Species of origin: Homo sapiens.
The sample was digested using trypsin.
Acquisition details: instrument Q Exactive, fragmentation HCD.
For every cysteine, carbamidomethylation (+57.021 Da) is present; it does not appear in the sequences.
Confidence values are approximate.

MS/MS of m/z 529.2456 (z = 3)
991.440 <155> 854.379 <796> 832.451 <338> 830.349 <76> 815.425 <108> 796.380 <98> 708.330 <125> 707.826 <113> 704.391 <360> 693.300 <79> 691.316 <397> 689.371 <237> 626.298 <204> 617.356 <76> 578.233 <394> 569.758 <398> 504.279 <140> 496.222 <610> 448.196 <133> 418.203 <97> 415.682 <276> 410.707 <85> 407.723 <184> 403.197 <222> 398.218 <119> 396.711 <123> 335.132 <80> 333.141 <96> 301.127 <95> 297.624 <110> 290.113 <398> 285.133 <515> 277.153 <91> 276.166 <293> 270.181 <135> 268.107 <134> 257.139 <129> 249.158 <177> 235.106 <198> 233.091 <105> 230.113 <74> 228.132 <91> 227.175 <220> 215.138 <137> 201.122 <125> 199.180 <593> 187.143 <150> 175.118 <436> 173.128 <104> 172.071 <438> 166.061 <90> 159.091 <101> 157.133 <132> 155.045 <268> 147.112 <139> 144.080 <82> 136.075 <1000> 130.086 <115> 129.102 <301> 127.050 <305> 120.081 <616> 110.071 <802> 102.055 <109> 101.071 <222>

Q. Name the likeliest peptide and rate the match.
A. GNYLFHYICQDR [confident]

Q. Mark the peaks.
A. 136.075: imm. Y | 110.071: imm. H | 854.379: y6 | 120.081: imm. F | 496.222: y7 2+ | 285.133: int. FH | 172.071: b2 | 175.118: y1 | 569.758: y8 2+ | 691.316: y5 | 578.233: y4 | 155.045: b2-NH3 | 101.071: imm. Q | 626.298: y9 2+ | 249.158: int. YL-CO | 991.440: y7 | 448.196: int. FHY | 257.139: int. FH-CO | 708.330: y10 2+ 13C | 398.218: int. LFH | 707.826: y10 2+ | 418.203: y3 | 301.127: int. HY | 277.153: int. YL | 335.132: b3

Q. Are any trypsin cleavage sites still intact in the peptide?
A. No missed sites.

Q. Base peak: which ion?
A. It is imm. Y at m/z 136.075: the immonium ion of tyrosine.